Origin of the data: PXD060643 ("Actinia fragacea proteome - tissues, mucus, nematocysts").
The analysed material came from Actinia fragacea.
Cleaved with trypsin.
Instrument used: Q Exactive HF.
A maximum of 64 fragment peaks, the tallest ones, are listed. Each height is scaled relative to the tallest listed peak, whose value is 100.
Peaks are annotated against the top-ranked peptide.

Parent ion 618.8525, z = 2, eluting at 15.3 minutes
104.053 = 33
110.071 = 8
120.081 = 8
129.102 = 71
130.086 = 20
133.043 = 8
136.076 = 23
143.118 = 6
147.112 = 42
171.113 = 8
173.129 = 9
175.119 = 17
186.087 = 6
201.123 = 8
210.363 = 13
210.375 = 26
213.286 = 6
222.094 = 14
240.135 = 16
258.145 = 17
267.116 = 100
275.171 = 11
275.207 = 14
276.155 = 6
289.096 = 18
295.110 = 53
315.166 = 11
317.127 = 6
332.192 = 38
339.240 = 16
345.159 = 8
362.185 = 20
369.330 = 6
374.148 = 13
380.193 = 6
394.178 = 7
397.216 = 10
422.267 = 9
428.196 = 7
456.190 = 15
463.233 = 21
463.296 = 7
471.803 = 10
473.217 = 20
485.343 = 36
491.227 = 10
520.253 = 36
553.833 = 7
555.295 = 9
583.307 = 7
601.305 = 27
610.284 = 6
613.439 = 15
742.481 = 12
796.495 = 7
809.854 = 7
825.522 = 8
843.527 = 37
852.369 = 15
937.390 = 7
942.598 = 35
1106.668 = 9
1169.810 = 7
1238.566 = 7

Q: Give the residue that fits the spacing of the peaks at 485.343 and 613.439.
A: Peak-to-peak difference 128.096; matches lysine (K), residue mass 128.095.

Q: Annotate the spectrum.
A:
  147.112 y1 +K
  275.207 y2 +K
  485.343 y4 +PL
  613.439 y5 +K
  742.481 y6 +E
  843.527 y7 +T
  422.267 y7(2+)
  942.598 y8 +V
  471.803 y8(2+)
  295.110 b2 +MY
  394.178 b3 +V
  129.102 y1-H2O
  130.086 y1-NH3
  825.522 y7-H2O
  267.116 a2
  173.129 int VT-CO
  201.123 int VT
  240.135 int EK-H2O
  258.145 int EK
  339.240 int KPL
  104.053 immonium M
  136.076 immonium Y

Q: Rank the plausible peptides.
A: MYVTEKPLKK 0.99